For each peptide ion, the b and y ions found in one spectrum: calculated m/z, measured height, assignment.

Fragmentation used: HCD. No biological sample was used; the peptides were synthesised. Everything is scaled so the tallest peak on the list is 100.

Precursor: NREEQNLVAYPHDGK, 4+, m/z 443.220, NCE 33
147.113  26 [y1]; 204.134  11 [y2]; 228.614  4 [y4 2+]; 265.122  3 [b4 2+]; 271.151  11 [b2]; 277.140  19 [y5 2+]; 319.161  17 [y3]; 329.151  5 [b5 2+];
358.672  15 [y6 2+]; 386.173  3 [b6 2+]; 394.190  11 [y7 2+]; 442.715  15 [b7 2+]; 443.725  29 [y8 2+]; 456.220  26 [y4]; 500.267  3 [y9 2+]; 529.237  29 [b4];
553.273  100 [y5]; 557.288  6 [y10 2+]; 657.295  29 [b5]; 716.336  20 [y6]; 771.338  39 [b6]; 787.373  30 [y7]; 828.410  2 [y14 2+]; 884.422  5 [b7];
886.442  5 [y8]

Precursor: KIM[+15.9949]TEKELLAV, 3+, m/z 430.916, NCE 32
118.086  100 [y1]; 189.123  44 [y2]; 242.186  8 [b2]; 389.222  11 [b3]; 438.728  13 [b7 2+]; 490.269  5 [b4]; 495.270  31 [b8 2+]; 551.812  6 [b9 2+];
587.331  6 [b10 2+]; 619.312  14 [b5]; 747.407  15 [b6]; 876.450  14 [b7]

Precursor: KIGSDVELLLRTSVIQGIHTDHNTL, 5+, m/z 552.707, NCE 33
132.102  18 [y1]; 233.150  12 [y2]; 242.186  7 [b2]; 299.208  2 [b3]; 300.671  1 [b6 2+]; 347.193  2 [y3]; 365.193  4 [b7 2+]; 386.240  2 [b4];
419.196  7 [y7 2+]; 478.277  10 [b9 2+]; 484.251  8 [y4]; 501.267  100 [b5]; 504.249  5 [y9 2+]; 564.632  4 [y15 3+]; 568.278  5 [y10 2+]; 599.278  2 [y5];
600.335  67 [b6]; 602.327  28 [y16 3+]; 624.820  8 [y11 2+]; 640.022  31 [y17 3+]; 663.393  2 [b12 2+]; 674.354  4 [y12 2+]; 677.716  29 [y18 3+]; 700.326  6 [y6];
706.909  3 [b13 2+]; 720.731  11 [y19 3+]; 729.378  37 [b7]; 837.385  8 [y7]; 842.462  9 [b8]; 846.445  2 [y15 2+]; 1007.490  5 [y9]

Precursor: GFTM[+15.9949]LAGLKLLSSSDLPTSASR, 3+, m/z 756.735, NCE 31
175.119  11 [y1]; 205.097  6 [b2]; 306.145  6 [b3]; 309.664  23 [y6 2+]; 333.188  4 [y3]; 366.206  2 [y7 2+]; 420.220  9 [y4]; 453.180  4 [b4];
521.268  9 [y5]; 566.264  3 [b5]; 581.339  2 [b11 2+]; 610.810  2 [y12 2+]; 618.321  100 [y6]; 637.301  3 [b6]; 667.352  2 [y13 2+]; 668.371  2 [b13 2+];
731.399  25 [y14 2+]; 731.405  25 [y7]; 807.407  8 [b8]; 816.452  6 [y16 2+]; 846.432  14 [y8]; 851.970  10 [y17 2+]; 908.512  6 [y18 2+]; 933.464  10 [y9];
935.502  3 [b9]; 982.030  2 [y19 2+]; 1020.496  13 [y10]; 1032.554  3 [y20 2+]; 1048.586  6 [b10]; 1107.528  25 [y11]; 1161.670  5 [b11]; 1220.612  9 [y12];
1333.696  7 [y13]; 1537.793  2 [b15]

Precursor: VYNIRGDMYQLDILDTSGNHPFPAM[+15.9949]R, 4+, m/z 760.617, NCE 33
175.119  43 [y1]; 263.139  22 [b2]; 377.178  13 [y10 3+]; 377.182  13 [b3]; 436.216  21 [y7 2+]; 490.244  46 [y4]; 565.264  15 [y10 2+]; 615.788  54 [y11 2+];
673.301  45 [y12 2+]; 677.335  18 [b11 2+]; 729.843  87 [y13 2+]; 734.365  100 [y6]; 734.848  17 [b12 2+]; 786.385  33 [y14 2+]; 818.416  40 [b7]; 843.899  60 [y15 2+];
871.424  21 [y7]; 900.441  50 [y16 2+]; 905.446  19 [b15 2+]; 949.456  78 [b8]; 1112.519  47 [b9]; 1240.578  39 [b10]